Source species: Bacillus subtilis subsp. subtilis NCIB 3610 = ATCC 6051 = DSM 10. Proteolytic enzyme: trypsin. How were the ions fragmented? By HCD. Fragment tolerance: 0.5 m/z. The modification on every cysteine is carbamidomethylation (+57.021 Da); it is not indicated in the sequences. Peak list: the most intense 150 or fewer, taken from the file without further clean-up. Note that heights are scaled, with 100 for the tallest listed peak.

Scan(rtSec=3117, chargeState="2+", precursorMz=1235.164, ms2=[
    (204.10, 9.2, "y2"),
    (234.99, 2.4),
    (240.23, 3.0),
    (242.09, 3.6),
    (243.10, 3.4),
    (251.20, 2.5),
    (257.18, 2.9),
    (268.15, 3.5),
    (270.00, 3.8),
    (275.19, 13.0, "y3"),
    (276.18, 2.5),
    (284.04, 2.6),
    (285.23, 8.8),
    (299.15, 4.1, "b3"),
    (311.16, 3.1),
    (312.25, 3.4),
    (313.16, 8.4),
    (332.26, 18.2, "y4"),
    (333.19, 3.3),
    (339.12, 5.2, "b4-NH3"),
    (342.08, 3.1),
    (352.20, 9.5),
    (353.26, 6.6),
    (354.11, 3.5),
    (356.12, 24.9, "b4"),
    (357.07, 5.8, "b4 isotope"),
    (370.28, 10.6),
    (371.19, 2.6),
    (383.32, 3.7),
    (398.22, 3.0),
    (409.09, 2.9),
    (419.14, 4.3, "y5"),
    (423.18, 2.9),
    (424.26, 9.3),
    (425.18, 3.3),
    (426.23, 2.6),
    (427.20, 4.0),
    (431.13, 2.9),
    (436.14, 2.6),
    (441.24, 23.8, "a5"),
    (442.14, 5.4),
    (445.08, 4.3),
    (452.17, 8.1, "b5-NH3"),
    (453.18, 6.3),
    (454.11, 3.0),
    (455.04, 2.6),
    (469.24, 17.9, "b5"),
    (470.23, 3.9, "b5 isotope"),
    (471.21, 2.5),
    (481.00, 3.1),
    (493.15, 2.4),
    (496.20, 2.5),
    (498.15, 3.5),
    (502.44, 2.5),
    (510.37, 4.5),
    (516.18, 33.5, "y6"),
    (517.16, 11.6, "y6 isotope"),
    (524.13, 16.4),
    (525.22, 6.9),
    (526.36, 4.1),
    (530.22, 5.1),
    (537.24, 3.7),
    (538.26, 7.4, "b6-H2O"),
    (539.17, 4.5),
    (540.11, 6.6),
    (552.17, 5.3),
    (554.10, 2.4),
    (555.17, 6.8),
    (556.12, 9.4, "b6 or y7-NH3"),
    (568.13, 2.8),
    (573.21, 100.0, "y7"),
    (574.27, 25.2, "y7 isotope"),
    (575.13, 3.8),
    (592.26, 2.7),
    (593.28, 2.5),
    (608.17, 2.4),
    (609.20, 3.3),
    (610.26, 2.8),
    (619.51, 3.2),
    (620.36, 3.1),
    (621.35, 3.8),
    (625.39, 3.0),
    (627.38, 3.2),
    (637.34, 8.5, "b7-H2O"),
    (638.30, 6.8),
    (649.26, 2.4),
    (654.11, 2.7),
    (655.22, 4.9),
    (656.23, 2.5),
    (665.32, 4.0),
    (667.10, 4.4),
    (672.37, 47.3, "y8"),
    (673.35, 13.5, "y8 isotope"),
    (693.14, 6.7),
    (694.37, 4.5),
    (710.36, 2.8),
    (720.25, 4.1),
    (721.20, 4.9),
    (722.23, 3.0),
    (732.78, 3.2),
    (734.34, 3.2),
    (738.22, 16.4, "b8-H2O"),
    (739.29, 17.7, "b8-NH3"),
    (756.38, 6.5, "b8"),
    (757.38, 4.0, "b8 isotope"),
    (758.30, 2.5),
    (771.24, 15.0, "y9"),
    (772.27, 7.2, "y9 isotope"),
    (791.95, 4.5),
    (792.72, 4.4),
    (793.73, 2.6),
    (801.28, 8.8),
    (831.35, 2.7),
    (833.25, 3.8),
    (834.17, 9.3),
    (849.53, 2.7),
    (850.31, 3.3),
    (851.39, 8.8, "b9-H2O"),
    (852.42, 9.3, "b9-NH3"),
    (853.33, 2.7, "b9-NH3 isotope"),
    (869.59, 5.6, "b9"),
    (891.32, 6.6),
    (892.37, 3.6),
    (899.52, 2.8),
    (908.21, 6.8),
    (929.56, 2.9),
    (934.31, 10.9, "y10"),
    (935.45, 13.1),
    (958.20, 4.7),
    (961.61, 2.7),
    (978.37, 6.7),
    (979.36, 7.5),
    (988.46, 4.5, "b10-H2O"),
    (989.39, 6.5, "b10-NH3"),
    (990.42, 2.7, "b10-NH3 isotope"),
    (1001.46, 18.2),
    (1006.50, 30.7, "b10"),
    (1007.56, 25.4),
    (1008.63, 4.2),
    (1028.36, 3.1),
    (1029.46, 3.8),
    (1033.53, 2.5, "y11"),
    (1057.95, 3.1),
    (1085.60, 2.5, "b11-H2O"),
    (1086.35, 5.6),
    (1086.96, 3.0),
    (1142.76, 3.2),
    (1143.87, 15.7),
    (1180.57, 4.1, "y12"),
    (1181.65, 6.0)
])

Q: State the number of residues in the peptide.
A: The peptide has 25 residues.

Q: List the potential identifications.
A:
1. ALNGISVTIHPGEFVYVVGPSGAGK (0.99)

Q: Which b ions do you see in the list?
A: b3, b4, b5, b8, b9 and b10.

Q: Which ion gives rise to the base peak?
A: At m/z 573.21 the ion is y7, which denotes the last 7 residues (GPSGAGK), charge 1+.